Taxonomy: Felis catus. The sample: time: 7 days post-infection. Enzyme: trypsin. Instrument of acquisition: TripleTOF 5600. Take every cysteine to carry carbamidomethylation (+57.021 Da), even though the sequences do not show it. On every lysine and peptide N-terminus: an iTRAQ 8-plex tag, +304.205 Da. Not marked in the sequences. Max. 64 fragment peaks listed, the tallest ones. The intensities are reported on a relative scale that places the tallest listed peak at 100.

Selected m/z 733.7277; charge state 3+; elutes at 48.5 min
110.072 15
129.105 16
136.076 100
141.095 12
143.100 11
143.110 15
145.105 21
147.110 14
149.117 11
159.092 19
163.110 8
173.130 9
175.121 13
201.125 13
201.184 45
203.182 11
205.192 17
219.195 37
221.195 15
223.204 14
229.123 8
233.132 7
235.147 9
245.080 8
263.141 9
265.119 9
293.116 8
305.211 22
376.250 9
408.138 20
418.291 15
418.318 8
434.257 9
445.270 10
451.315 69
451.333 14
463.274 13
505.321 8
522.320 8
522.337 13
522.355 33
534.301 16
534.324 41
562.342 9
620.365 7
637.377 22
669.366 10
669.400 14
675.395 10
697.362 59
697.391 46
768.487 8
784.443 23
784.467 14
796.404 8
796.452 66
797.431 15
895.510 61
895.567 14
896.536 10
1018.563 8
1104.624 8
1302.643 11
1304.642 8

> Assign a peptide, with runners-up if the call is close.
GTAYVVYEDIFDAK (prob. 0.99)

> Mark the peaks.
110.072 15 n/a
129.105 16 n/a
136.076 100 Y immonium
141.095 12 n/a
143.100 11 n/a
143.110 15 n/a
145.105 21 n/a
147.110 14 n/a
149.117 11 n/a
159.092 19 n/a
163.110 8 n/a
173.130 9 n/a
175.121 13 n/a
201.125 13 n/a
201.184 45 n/a
203.182 11 n/a
205.192 17 n/a
219.195 37 n/a
221.195 15 n/a
223.204 14 n/a
229.123 8 n/a
233.132 7 n/a
235.147 9 n/a
245.080 8 n/a
263.141 9 n/a
265.119 9 n/a
293.116 8 n/a
305.211 22 tag ion
376.250 9 n/a
408.138 20 int. YED
418.291 15 n/a
418.318 8 n/a
434.257 9 n/a
445.270 10 b2-H2O
451.315 69 y1
451.333 14 n/a
463.274 13 b2
505.321 8 y2-NH3
522.320 8 n/a
522.337 13 n/a
522.355 33 y2
534.301 16 n/a
534.324 41 b3
562.342 9 n/a
620.365 7 y3-NH3
637.377 22 y3
669.366 10 n/a
669.400 14 n/a
675.395 10 n/a
697.362 59 n/a
697.391 46 b4
768.487 8 n/a
784.443 23 y4
784.467 14 n/a
796.404 8 n/a
796.452 66 b5
797.431 15 n/a
895.510 61 b6
895.567 14 n/a
896.536 10 n/a
1018.563 8 n/a
1104.624 8 n/a
1302.643 11 b9
1304.642 8 y8

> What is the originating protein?
RRM domain-containing protein (SF3B6, A0ABI7WY59), residues 58 to 71.

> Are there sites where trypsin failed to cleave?
None were missed.